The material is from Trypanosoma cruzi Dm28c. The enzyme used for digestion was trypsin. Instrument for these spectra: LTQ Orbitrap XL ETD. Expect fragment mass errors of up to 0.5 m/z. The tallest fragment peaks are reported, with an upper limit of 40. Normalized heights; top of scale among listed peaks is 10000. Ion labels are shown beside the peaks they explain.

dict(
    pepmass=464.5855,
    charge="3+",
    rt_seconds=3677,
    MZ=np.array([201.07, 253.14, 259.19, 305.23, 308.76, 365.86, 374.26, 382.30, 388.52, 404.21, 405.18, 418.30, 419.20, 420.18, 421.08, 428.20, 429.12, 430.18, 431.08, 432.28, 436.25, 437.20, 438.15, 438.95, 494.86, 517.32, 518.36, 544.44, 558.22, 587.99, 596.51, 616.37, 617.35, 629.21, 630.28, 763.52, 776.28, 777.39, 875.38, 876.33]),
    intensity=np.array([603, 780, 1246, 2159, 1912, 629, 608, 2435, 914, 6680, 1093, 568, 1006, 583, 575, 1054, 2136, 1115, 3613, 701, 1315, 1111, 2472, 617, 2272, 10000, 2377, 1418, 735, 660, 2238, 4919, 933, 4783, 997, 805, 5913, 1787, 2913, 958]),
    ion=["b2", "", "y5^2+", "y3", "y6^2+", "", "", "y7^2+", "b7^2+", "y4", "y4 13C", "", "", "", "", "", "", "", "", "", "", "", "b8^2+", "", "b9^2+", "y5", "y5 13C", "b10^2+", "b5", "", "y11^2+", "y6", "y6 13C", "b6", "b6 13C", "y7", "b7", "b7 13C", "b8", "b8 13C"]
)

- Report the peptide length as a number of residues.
  The peptide has 13 residues.

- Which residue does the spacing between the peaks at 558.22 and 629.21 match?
  Here the gap is 70.99, a match for alanine (A) with its residue mass of 71.04.

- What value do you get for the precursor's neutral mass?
  1390.735 Da [(m/z − 1.00728) × 3].

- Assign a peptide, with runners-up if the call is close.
  AELEDAFVLVSAK
Match probability: 99%
Competing matches: -

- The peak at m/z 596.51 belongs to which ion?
  The peak at m/z 596.51 comes from y11^2+, that is, the last 11 residues (LEDAFVLVSAK), charge 2+.

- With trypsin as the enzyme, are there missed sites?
  No missed cleavages.

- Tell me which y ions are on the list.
  y3, y4, y5, y6, y7 and y11.

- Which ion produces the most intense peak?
  m/z 517.32 is due to y5, that is, the last 5 residues (LVSAK), charge 1+.